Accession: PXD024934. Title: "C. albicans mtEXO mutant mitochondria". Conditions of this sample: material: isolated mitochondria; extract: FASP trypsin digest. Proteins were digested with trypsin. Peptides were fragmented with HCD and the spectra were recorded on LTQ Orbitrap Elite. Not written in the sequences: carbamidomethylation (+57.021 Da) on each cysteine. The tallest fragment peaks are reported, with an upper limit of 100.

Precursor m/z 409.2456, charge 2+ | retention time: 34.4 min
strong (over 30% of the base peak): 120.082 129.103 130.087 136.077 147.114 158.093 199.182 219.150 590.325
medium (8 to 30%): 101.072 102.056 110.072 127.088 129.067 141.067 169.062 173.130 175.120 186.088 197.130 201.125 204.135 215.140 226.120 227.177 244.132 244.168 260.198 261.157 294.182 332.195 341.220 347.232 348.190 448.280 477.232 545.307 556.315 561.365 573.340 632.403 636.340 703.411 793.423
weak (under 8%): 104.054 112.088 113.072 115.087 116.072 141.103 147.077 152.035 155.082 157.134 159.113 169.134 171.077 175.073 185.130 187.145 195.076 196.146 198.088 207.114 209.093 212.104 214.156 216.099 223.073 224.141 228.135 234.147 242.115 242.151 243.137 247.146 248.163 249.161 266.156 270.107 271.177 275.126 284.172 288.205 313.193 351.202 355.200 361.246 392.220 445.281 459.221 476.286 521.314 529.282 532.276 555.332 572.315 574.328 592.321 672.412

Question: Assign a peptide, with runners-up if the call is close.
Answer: NAALTSLK 99%

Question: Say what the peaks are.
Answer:
129.103: y1-H2O
130.087: y1-NH3
147.114: y1
158.093: a2
169.062: b2-NH3
186.088: b2
260.198: y2
347.232: y3
448.280: y4
561.365: y5
632.403: y6

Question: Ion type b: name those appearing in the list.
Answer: b2.

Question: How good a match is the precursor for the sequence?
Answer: Calc. m/z 409.2425, error +7.5 ppm.

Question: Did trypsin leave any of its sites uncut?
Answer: No missed sites.

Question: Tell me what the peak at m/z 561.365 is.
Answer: Identity of m/z 561.365: y5 - the last 5 residues (LTSLK), charge 1+.